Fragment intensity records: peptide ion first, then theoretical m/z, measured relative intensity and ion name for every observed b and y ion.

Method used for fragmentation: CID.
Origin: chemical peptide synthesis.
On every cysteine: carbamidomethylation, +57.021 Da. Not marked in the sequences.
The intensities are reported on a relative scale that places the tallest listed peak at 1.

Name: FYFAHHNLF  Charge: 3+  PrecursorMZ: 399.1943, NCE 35
[
166.086	0.51 [y1]
279.170	0.03 [y2]
311.139	0.08 [b2]
333.655	0.02 [b5²⁺]
334.169	0.01 [y5²⁺]
369.688	0.04 [y6²⁺]
393.213	0.11 [y3]
402.185	0.01 [b6²⁺]
443.222	0.37 [y7²⁺]
458.207	0.01 [b3]
459.206	0.36 [b7²⁺]
515.748	1.00 [b8²⁺]
524.754	0.24 [y8²⁺]
529.245	0.01 [b4]
530.272	0.01 [y4]
666.303	0.01 [b5]
667.331	0.01 [y5]
738.368	0.01 [y6]
803.362	0.01 [b6]
885.437	0.01 [y7]
917.405	0.01 [b7]
]

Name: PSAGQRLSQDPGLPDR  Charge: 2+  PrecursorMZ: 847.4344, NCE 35
[
256.129	0.01 [b3]
290.146	0.01 [y2]
313.151	0.01 [b4]
387.199	0.01 [y3]
399.217	0.01 [b8²⁺]
441.209	0.02 [b5]
449.225	0.01 [y8²⁺]
463.246	0.01 [b9²⁺]
500.283	0.01 [y4]
549.283	0.01 [y10²⁺]
557.304	0.01 [y5]
569.286	0.01 [b11²⁺]
597.310	0.01 [b6]
627.333	0.01 [y11²⁺]
654.339	1.00 [b13²⁺]
654.357	1.00 [y6]
691.363	0.03 [y12²⁺]
710.394	0.01 [b7]
755.392	0.01 [y14²⁺]
760.379	0.01 [b15²⁺]
769.384	0.01 [y7]
797.426	0.03 [b8]
897.442	0.01 [y8]
925.485	0.01 [b9]
984.474	0.01 [y9]
1040.512	0.97 [b10]
1097.559	0.01 [y10]
1137.565	0.01 [b11]
1194.586	0.01 [b12]
1253.660	0.01 [y11]
1307.670	0.02 [b13]
1381.718	0.01 [y12]
1404.723	0.01 [b14]
1438.740	0.01 [y13]
1519.750	0.04 [b15]
1596.809	0.01 [y15]
]

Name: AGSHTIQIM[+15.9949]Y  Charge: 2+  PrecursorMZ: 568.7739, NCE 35
[
182.081	0.02 [y1]
216.098	0.01 [b3]
284.148	0.01 [b6²⁺]
329.117	0.26 [y2]
348.177	0.01 [b7²⁺]
353.157	0.01 [b4]
404.719	0.08 [b8²⁺]
442.201	0.16 [y3]
454.204	0.01 [b5]
461.229	0.01 [y7²⁺]
478.237	1.00 [b9²⁺]
504.745	0.01 [y8²⁺]
533.255	0.01 [y9²⁺]
570.259	0.01 [y4]
683.343	0.01 [y5]
695.347	0.20 [b7]
784.391	0.01 [y6]
808.431	0.40 [b8]
921.450	0.01 [y7]
955.467	0.09 [b9]
1008.482	0.01 [y8]
]

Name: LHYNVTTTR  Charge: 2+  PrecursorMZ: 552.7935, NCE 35
[
239.635	0.01 [y4²⁺]
251.150	0.01 [b2]
264.632	0.01 [b4²⁺]
276.167	0.01 [y2]
314.166	0.01 [b5²⁺]
364.690	0.01 [b6²⁺]
427.722	0.01 [y7²⁺]
465.738	0.01 [b8²⁺]
478.262	0.20 [y4]
496.251	0.02 [y8²⁺]
528.257	0.03 [b4]
577.330	0.10 [y5]
627.325	0.12 [b5]
691.373	0.46 [y6]
728.373	0.03 [b6]
829.420	0.01 [b7]
854.437	1.00 [y7]
930.468	0.01 [b8]
991.496	0.01 [y8]
]

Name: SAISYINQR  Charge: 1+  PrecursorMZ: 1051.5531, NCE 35
[
303.178	0.17 [y2]
359.193	0.16 [b4]
417.220	0.52 [y3]
522.256	0.75 [b5]
530.305	0.74 [y4]
635.340	0.73 [b6]
693.368	1.00 [y5]
749.383	0.31 [b7]
780.400	0.84 [y6]
877.441	0.68 [b8]
893.484	0.58 [y7]
964.521	0.33 [y8]
]

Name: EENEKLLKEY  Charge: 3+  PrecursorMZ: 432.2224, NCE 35
[
182.081	0.08 [y1]
259.092	0.01 [b2]
276.655	0.13 [y4²⁺]
311.124	0.02 [y2]
315.640	0.01 [b5²⁺]
333.197	0.17 [y5²⁺]
372.182	0.01 [b6²⁺]
373.135	0.01 [b3]
397.245	0.36 [y6²⁺]
439.219	0.22 [y3]
461.766	0.11 [y7²⁺]
502.178	0.01 [b4]
518.787	0.24 [y8²⁺]
552.303	1.00 [y4]
557.293	0.02 [b9²⁺]
583.309	0.01 [y9²⁺]
630.273	0.02 [b5]
665.387	0.08 [y5]
743.357	0.01 [b6]
856.441	0.01 [b7]
]

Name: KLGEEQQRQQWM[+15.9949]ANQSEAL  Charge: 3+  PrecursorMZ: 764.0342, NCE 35
[
242.186	0.01 [b2]
279.150	0.01 [b5²⁺]
299.208	0.01 [b3]
332.182	0.01 [y3]
343.179	0.01 [b6²⁺]
407.209	0.01 [b7²⁺]
419.214	0.01 [y4]
428.250	0.01 [b4]
485.259	0.02 [b8²⁺]
547.272	0.01 [y5]
549.289	0.02 [b9²⁺]
557.293	0.01 [b5]
613.318	0.08 [b10²⁺]
661.315	0.03 [y6]
685.352	0.07 [b6]
706.357	0.13 [b11²⁺]
732.352	0.07 [y7]
739.346	0.02 [y12²⁺]
779.875	0.12 [b12²⁺]
803.376	0.01 [y13²⁺]
813.410	0.01 [b7]
815.394	0.14 [b13²⁺]
867.405	0.01 [y14²⁺]
872.415	0.13 [b14²⁺]
879.388	0.03 [y8]
936.445	0.39 [b15²⁺]
969.511	0.01 [b8]
979.961	0.17 [b16²⁺]
996.447	0.01 [y16²⁺]
1024.958	0.01 [y17²⁺]
1044.482	1.00 [b17²⁺]
1065.467	0.02 [y9]
1080.000	0.44 [b18²⁺]
1097.570	0.01 [b9]
1193.526	0.01 [y10]
1225.628	0.01 [b10]
1321.584	0.01 [y11]
1411.708	0.01 [b11]
]

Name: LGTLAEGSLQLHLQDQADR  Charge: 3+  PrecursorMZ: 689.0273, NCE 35
[
245.124	0.01 [y4²⁺]
272.160	0.04 [b3]
290.146	0.01 [y2]
361.183	0.01 [y3]
385.245	0.03 [b4]
423.209	0.01 [y7²⁺]
456.282	0.05 [b5]
489.242	0.05 [y4]
491.739	0.04 [y8²⁺]
548.281	0.07 [y9²⁺]
585.324	0.06 [b6]
604.269	0.06 [y5]
612.310	0.07 [y10²⁺]
642.346	0.02 [b7]
668.852	0.13 [y11²⁺]
712.368	0.13 [y12²⁺]
729.378	0.01 [b8]
731.407	0.02 [b14²⁺]
732.327	0.05 [y6]
740.879	0.63 [y13²⁺]
788.920	0.02 [b15²⁺]
805.400	0.74 [y14²⁺]
840.919	1.00 [y15²⁺]
845.411	0.03 [y7]
852.949	0.01 [b16²⁺]
888.468	0.02 [b17²⁺]
897.461	0.21 [y16²⁺]
945.981	0.01 [b18²⁺]
947.984	0.07 [y17²⁺]
970.520	0.01 [b10]
976.495	0.09 [y18²⁺]
982.470	0.01 [y8]
1083.604	0.01 [b11]
1095.554	0.01 [y9]
1220.663	0.01 [b12]
1223.613	0.01 [y10]
1333.747	0.01 [b13]
1336.697	0.01 [y11]
1423.729	0.01 [y12]
1461.806	0.01 [b14]
1576.833	0.01 [b15]
]

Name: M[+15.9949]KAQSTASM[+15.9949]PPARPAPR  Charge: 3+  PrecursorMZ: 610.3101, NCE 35
[
172.108	0.01 [y3²⁺]
174.091	0.01 [b3²⁺]
175.119	0.01 [y1]
238.120	0.01 [b4²⁺]
272.172	0.01 [y2]
276.138	0.12 [b2]
298.685	0.01 [y5²⁺]
332.160	0.01 [b6²⁺]
334.204	0.01 [y6²⁺]
343.209	0.01 [y3]
347.175	0.11 [b3]
367.679	0.01 [b7²⁺]
382.730	0.01 [y7²⁺]
411.195	0.01 [b8²⁺]
431.256	0.04 [y8²⁺]
440.262	0.02 [y4]
475.233	0.04 [b4]
484.712	0.01 [b9²⁺]
504.774	0.02 [y9²⁺]
533.239	0.01 [b10²⁺]
548.290	0.11 [y10²⁺]
562.265	0.05 [b5]
581.765	0.01 [b11²⁺]
583.809	0.19 [y11²⁺]
596.363	0.02 [y5]
617.284	0.01 [b12²⁺]
634.332	0.22 [y12²⁺]
663.313	0.02 [b6]
677.848	0.52 [y13²⁺]
695.334	0.01 [b13²⁺]
734.350	0.03 [b7]
741.878	0.66 [y14²⁺]
743.861	0.02 [b14²⁺]
764.453	0.01 [y7]
777.396	1.00 [y15²⁺]
779.379	0.03 [b15²⁺]
821.382	0.02 [b8]
827.906	0.01 [b16²⁺]
861.505	0.01 [y8]
968.418	0.01 [b9]
1008.541	0.01 [y9]
1065.470	0.01 [b10]
]